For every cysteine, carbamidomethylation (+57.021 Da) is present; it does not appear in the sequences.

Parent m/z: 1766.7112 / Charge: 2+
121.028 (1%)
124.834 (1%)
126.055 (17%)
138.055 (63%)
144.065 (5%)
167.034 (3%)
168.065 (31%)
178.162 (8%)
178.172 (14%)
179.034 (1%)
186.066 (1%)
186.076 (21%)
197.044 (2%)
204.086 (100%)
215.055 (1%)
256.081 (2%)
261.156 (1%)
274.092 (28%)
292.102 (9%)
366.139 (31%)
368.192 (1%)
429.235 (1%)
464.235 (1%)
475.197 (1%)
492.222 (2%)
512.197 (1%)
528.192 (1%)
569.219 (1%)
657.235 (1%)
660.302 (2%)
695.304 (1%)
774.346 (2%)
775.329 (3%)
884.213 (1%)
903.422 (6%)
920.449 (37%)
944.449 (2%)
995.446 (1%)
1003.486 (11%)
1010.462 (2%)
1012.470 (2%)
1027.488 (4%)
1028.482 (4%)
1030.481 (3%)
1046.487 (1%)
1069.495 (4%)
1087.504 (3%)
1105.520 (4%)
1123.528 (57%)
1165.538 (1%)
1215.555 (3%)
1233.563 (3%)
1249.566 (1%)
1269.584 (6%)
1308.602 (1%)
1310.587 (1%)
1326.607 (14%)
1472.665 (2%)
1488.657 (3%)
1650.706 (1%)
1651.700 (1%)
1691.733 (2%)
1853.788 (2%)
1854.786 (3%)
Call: LSVECANK carrying about 2612 Da of N-glycan of unsettled composition
Assignment confidence: 90%
Measured neutral mass: 3531.408 Da
Assigned peaks: 204.09: HexNAc oxonium, 138.06: HexNAc fragment oxonium, 1123.53: Y1, 920.45: Y0, 366.14: HexHexNAc oxonium, 168.07: HexNAc-2H2O oxonium, 274.09: NeuAc-H2O oxonium, 186.08: HexNAc-H2O oxonium, 1326.61: Y2, 292.10: NeuAc oxonium, 1269.58: Y1+Fuc, 144.07: HexNAc fragment oxonium, 1488.66: Y3, 660.30: b_6, 1472.67: Y2+Fuc, 774.35: b_7, 492.22: y_4, 1651.70: Y4 13C, 475.20: y_4-NH3, 429.24: b_4, 528.19: Hex2HexNAc oxonium, 1650.71: Y4, 261.16: y_2, 512.20: HexHexNAcFuc oxonium, 657.24: HexHexNAcNeuAc oxonium

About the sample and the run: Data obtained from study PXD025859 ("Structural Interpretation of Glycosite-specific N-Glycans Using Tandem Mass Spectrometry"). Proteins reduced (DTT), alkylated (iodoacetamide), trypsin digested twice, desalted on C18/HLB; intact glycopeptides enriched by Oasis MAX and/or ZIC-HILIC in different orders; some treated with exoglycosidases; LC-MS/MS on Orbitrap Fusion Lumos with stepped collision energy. Sample details: organism: Mus musculus; material: brain; treatment: untreated; extract: C18 desalting, MAX then HILIC glycopeptide enrichment. Digestion: trypsin. Instrument: Orbitrap Fusion Lumos (fragmentation by HCD).